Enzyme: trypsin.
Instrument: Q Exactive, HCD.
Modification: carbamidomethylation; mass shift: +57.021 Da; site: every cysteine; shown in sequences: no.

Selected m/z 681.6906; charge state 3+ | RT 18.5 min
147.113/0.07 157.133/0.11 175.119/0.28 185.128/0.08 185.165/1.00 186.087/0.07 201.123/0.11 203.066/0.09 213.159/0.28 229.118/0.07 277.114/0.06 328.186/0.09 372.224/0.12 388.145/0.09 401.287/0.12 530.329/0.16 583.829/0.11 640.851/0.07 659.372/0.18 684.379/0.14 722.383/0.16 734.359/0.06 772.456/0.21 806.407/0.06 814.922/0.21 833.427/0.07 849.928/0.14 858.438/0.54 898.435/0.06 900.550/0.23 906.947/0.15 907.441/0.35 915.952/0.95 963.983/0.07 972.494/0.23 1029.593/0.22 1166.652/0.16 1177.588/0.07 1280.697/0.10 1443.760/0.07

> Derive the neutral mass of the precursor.
By the relation M = (m/z − 1.00728) × 3, M is 2042.050 Da.

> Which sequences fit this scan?
VLDSGQYNHEKLEEIIR (99%)

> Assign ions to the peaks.
a2 (185.17); y15 2+ (915.95); y14 2+ (858.44); y15-NH3 2+ (907.44); y1 (175.12); b2 (213.16); y16 2+ (972.49); y7 (900.55); y8 (1029.59); y6 (772.46); y13 2+ (814.92); y5 (659.37); y4 (530.33); y9 (1166.65); y11 2+ (722.38); y15-H2O 2+ (906.95); y14-NH3 2+ (849.93); y3 (401.29); internal-LD-CO (201.12); y9 2+ (583.83); y10 (1280.70); internal-DSGQ (388.15); internal-DS (203.07); b3 (328.19); y10 2+ (640.85); internal-LD (229.12); y16-NH3 2+ (963.98); internal-GQ (186.09); y11 (1443.76); y13-NH3 2+ (806.41)

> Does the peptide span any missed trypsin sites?
Missed sites: 1, after K11.

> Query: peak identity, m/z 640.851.
Peak m/z 640.851 -> y10 2+: the last 10 residues (NHEKLEEIIR), charge 2+.

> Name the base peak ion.
At m/z 185.165 the ion is a2, which denotes the first 2 residues (VL), charge 1+, minus CO.

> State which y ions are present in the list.
y1, y3, y4, y5, y6, y7, y8, y9, y10, y11, y13, y14, y15 and y16.